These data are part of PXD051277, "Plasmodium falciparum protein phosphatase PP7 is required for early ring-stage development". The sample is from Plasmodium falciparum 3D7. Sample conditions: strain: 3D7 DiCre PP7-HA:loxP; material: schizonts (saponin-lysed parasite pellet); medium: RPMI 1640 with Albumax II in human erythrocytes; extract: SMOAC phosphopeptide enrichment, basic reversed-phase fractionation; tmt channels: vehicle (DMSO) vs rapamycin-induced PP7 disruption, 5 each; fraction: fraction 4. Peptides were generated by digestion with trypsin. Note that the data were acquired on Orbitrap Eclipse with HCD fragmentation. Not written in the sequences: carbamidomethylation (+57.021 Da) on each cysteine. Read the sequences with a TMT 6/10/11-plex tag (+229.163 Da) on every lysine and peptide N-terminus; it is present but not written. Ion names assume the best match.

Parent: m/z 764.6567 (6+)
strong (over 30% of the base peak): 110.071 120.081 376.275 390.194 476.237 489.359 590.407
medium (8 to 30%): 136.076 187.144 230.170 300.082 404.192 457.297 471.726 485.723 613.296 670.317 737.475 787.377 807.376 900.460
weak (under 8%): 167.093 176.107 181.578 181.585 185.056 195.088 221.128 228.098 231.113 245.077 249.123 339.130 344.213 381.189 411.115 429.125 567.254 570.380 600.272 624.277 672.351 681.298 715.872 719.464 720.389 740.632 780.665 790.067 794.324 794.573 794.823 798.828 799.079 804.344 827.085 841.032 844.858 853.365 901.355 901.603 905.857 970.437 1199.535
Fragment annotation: y1 +K = 376.275; y2 +I = 489.359; y3 +T = 590.407; y4 +F = 737.475; b2 +MD = 476.237; b3 +H = 613.296; b4 +G = 670.317; b5 +H = 807.376; b5 2+ = 404.192; b6 +Y = 970.437; b6 2+ = 485.723; b7 2+ +Y = 567.254; b8 2+ +N = 624.277; b9 2+ +N = 681.298; y4-H2O = 719.464; b13-H3PO4 2+ = 853.365; int(HG-CO) = 167.093; int(HG) = 195.088; int(FT-CO) = 221.128; int(FT-H2O) = 231.113; int(ED) = 245.077; int(FT) = 249.123; imm(H) = 110.071; imm(F) = 120.081; imm(Y) = 136.076; cleaved tag = 230.170
ID: MDHGHYYNNTS(ph)SSHHNNNAHGNNNEDEDSDEFTIK [doubtful]; else MDHGHYYNNTSSS(ph)HHNNNAHGNNNEDEDSDEFTIK [doubtful]; else MDHGHYYNNTSS(ph)SHHNNNAHGNNNEDEDSDEFTIK [doubtful]; else MDHGHYYNNT(ph)SSSHHNNNAHGNNNEDEDSDEFTIK [doubtful]
Too few site-determining ions to place the modification firmly.
Measured neutral mass: 4581.897 Da